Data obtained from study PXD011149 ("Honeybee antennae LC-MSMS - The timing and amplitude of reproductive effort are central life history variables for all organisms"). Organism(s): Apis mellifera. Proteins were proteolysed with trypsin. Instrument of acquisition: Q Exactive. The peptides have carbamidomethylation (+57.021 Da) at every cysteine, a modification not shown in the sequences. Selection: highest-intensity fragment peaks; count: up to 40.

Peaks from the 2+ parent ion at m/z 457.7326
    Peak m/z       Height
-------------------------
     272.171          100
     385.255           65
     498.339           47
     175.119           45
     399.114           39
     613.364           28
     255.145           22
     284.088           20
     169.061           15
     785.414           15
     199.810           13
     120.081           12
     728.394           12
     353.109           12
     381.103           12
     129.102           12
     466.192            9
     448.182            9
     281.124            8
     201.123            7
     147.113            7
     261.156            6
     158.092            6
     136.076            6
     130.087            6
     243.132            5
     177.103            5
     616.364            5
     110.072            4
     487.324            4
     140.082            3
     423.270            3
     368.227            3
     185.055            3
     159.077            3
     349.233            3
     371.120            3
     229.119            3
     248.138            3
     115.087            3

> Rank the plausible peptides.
{"EGDDLLPR": "99%"}

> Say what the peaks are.
272.171 is y2, 385.255 is y3, 498.339 is y4, 175.119 is y1, 399.114 is b4-H2O, 613.364 is y5, 255.145 is y2-NH3, 284.088 is b3-H2O, 169.061 is b2-H2O, 785.414 is y7, 728.394 is y6, 201.123 is DL-CO internal, 158.092 is y1-NH3, 368.227 is y3-NH3, 159.077 is a2, 229.119 is DL internal

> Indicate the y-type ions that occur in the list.
y1, y2, y3, y4, y5, y6 and y7.

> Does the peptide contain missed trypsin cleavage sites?
It has none.